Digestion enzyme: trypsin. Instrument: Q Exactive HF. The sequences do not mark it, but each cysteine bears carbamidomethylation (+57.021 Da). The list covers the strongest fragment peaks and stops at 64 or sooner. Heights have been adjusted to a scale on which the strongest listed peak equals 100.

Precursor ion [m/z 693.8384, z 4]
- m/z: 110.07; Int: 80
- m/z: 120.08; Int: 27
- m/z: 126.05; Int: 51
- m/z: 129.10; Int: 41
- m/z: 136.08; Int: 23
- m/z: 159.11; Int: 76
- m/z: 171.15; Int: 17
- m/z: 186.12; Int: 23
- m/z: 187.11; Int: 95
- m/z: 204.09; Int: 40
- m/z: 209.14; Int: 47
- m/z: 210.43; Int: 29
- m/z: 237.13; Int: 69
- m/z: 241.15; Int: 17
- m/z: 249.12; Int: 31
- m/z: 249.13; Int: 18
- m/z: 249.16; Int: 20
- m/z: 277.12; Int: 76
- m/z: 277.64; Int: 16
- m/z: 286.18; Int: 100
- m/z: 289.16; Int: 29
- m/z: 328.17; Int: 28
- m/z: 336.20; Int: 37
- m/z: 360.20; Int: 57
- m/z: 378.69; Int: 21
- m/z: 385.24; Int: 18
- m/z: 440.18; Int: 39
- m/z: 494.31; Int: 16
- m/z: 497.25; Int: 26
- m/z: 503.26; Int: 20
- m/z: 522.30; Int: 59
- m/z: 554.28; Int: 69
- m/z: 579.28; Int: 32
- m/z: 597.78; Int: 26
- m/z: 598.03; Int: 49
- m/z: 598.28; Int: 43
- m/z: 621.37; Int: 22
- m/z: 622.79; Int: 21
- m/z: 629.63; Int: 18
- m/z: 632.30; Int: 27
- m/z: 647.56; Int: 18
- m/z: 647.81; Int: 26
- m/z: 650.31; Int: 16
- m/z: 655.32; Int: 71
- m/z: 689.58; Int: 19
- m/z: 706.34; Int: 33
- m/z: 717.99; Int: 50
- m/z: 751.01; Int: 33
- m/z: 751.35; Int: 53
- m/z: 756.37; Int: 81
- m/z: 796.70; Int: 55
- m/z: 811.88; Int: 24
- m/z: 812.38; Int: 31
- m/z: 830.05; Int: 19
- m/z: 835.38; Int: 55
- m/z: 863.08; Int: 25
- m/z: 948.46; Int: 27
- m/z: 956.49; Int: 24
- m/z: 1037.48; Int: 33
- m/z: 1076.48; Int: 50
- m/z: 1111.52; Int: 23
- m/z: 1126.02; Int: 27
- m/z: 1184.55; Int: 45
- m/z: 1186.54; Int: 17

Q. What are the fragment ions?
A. y3 at 289.16, y4 at 360.20, y5 at 497.25, y5 2+ at 249.13, y6 at 554.28, y6 2+ at 277.64, y7 at 655.32, y7 2+ at 328.17, y8 at 756.37, y8 2+ at 378.69, y10 at 956.49, y12 at 1186.54, y17 2+ at 811.88, y18 3+ at 579.28, y22 2+ at 1076.48, y22 3+ at 717.99, y23 2+ at 1126.02, y23 3+ at 751.01, y24 3+ at 796.70, b2 at 187.11, b3 at 286.18, b4 at 385.24, b5 at 522.30, b6 at 621.37, b10 at 1037.48, a2 at 159.11, a5 at 494.31, p-NH3 4+ at 689.58, internal GK at 186.12, internal VH-CO at 209.14, internal VH at 237.13, internal VVH at 336.20, immonium H at 110.07, y23 3+ isotope at 751.35, y17 2+ isotope at 812.38

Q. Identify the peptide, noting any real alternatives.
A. SVVVHVGEDDLGKGGHDDSLTTGHAGGR 0.99